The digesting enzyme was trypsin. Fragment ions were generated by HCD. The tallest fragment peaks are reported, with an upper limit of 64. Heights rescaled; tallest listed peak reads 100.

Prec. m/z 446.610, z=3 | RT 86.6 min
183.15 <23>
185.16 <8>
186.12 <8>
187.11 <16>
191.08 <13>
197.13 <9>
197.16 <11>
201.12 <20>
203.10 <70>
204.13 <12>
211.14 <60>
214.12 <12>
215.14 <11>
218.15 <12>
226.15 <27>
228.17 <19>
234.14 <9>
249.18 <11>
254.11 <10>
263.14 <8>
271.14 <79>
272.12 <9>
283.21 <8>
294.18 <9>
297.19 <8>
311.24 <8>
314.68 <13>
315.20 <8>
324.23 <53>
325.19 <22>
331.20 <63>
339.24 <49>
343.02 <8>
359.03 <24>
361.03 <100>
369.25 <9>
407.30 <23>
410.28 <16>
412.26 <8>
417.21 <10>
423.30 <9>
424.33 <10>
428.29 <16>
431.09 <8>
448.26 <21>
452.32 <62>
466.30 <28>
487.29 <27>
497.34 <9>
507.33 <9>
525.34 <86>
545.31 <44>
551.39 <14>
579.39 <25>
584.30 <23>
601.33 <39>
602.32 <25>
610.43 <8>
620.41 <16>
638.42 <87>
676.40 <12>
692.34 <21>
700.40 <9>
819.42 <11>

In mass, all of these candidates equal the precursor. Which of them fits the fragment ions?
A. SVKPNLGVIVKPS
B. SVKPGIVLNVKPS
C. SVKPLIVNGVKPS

Answer: C (SVKPLIVNGVKPS). Matches (b and y ions) = 5 for A, 5 for B and 11 for C.

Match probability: 0.99
Assigned peaks: b2 at 187.11, y2 at 203.10, int VNG at 271.14, b3-H2O at 297.19, b3 at 315.20, int PLI at 324.23, y3 at 331.20, int KPL at 339.24, b7²⁺ at 369.25, b4 at 412.26, int PLIV at 423.30, int KPLI at 452.32, y5 at 487.29, a5 at 497.34, b5-H2O at 507.33, b5 at 525.34, y6-NH3 at 584.30, y6 at 601.33, a6 at 610.43, b6-H2O at 620.41, b6 at 638.42, y7 at 700.40